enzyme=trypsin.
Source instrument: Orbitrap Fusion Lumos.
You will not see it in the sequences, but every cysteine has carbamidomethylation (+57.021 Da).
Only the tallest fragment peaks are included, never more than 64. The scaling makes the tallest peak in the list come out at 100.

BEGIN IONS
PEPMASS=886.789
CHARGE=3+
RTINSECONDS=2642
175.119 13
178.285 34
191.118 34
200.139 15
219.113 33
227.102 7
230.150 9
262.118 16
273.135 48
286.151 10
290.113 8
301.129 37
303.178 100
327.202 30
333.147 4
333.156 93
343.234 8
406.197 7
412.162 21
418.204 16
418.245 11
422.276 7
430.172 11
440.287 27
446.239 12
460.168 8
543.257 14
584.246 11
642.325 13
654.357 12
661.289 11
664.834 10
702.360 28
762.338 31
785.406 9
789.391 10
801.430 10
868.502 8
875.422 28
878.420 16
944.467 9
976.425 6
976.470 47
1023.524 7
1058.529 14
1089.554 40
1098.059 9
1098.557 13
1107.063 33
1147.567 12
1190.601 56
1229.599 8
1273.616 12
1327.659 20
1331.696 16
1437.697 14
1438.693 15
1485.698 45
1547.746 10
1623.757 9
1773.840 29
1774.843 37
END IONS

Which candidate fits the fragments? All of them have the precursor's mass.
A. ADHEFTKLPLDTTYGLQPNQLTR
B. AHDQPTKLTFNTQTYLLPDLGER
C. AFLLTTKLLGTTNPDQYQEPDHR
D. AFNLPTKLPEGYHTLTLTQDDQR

D; AFNLPTKLPEGYHTLTLTQDDQR. Matches among the b and y ions: 1 for A, 2 for B, 2 for C and 19 for D.

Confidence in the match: almost certain
Interpreted peaks: y1 = 175.119, a2 = 191.118, b2 = 219.113, PE internal = 227.102, TK internal = 230.150, FN internal = 262.118, YH-CO internal = 273.135, y2-NH3 = 286.151, YH internal = 301.129, y2 = 303.178, PTK internal = 327.202, b3 = 333.156, TKL internal = 343.234, y3 = 418.204, a4 = 418.245, LPTK internal = 440.287, b4 = 446.239, TQDD internal = 460.168, PEGYH internal = 584.246, y5 = 661.289, y6 = 762.338, b14++ = 785.406, y7 = 875.422, y15-H2O++ = 878.420, y8 = 976.470, y18++ = 1058.529, y9 = 1089.554, y19-H2O++ = 1098.059, y19-NH3++ = 1098.557, y19++ = 1107.063, y10 = 1190.601, y11 = 1327.659, b12 = 1331.696, y13 = 1547.746, y15 = 1773.840, y15 isotope = 1774.843